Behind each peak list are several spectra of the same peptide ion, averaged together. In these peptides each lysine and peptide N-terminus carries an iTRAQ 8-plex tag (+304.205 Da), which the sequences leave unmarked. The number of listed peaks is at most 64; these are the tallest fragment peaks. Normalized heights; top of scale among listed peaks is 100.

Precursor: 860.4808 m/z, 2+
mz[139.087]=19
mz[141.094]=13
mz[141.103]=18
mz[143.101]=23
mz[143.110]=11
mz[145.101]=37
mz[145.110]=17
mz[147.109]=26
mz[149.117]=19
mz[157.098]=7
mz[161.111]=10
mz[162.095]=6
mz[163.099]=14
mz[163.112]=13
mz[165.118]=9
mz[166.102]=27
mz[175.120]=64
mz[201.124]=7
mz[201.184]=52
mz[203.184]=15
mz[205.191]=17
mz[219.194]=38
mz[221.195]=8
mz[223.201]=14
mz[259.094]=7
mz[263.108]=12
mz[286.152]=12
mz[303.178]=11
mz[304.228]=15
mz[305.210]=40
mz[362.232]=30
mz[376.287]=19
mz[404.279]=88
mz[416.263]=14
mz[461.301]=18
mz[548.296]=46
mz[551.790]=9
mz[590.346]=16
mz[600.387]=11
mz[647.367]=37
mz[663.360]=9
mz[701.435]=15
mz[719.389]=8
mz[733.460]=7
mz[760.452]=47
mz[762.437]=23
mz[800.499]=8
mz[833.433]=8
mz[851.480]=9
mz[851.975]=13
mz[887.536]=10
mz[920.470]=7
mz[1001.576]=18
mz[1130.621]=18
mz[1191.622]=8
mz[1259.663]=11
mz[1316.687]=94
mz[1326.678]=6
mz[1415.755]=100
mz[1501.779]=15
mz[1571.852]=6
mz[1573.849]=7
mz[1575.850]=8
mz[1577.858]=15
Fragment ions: 175.12 [y1 +R], 303.18 [y2 +Q], 416.26 [y3 +I], 600.39 [y5 +AI], 701.44 [y6 +T], 800.50 [y7 +V], 887.54 [y8 +S], 1001.58 [y9 +N], 1130.62 [y10 +E], 1259.66 [y11 +E], 1316.69 [y12 +G], 404.28 [b1 +V], 461.30 [b2 +G], 590.35 [b3 +E], 719.39 [b4 +E], 833.43 [b5 +N], 920.47 [b6 +S], 1191.62 [b9 +VTA], 286.15 [y2-NH3], 376.29 [a1], 851.48 [prec-H2O²⁺], 851.98 [prec-NH3²⁺], 305.21 [cleaved tag]
Likeliest peptide: VGEENSVTAIIQR (confidence 99%)
Modified residues: only the fixed ones | Monoisotopic mass: 1718.9470 Da | Matched intensity: 39% | Protein: Multidrug resistance protein MdtF (mdtF, P37637) | Residues: 636-648 | Residues whose order the peaks leave open: none

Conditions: The analysed material came from Escherichia coli. Fragmented by HCD.